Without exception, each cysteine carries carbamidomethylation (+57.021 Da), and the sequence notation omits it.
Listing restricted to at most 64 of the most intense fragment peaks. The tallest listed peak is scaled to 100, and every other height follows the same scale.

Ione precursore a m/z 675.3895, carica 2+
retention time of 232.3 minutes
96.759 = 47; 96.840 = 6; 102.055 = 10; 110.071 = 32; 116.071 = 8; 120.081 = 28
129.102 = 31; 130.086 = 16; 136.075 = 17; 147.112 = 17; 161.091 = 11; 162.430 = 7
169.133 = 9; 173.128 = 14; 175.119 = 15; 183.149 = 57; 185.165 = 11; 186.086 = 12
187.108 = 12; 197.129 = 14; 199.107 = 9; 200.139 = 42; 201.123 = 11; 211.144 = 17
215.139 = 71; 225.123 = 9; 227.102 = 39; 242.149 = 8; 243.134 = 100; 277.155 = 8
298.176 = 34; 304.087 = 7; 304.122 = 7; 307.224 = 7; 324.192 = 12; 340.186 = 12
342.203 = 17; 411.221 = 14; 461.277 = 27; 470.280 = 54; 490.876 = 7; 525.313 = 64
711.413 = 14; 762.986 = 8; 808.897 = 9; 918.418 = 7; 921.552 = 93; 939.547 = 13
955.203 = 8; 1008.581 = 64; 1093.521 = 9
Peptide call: ELVSPISVPGPVR
Confidence: 90%
Modified residues: none
Formula: C61H104N16O18
Calculated mass: 1348.7715 Da
Precursor error: -5.2 ppm
Matched intensity: 58%
Backbone bonds with an ion: 6 of 12
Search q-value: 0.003
Source protein: Nucleoporin SEH1 (TRIADDRAFT_55614, B3RVD5)
Location: 215-227
Measured neutral mass: 1348.764 Da
Residues whose order the peaks leave open: E1-L2, P5-I6, S7-V8, P9-V12
What each peak is: a(1) (102.055) | int(VP-28) (169.133) | int(IS-28) (173.128) | y(1) (175.119) | int(PI-28) (183.149) | int(VS) (187.108) | int(VP) (197.129) | int(IS) (201.123) | int(PI) (211.144) | a(2) (215.139) | b(2)-18 (225.123) | b(2) (243.134) | int(SPI) (298.176) | b(3)-18 (324.192) | b(3) (342.203) | b(4)-18 (411.221) | y(9)^2 (461.277) | y(5) (525.313) | y(7) (711.413) | y(9) (921.552) | y(10) (1008.581)

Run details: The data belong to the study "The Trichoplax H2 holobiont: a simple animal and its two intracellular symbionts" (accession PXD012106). Species sampled: Trichoplax sp. H2. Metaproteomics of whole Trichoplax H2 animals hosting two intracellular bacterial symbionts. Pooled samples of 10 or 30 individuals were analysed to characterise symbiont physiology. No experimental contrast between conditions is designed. Digestion protease: trypsin. Spectra were acquired by HCD fragmentation; the instrument was Q Exactive.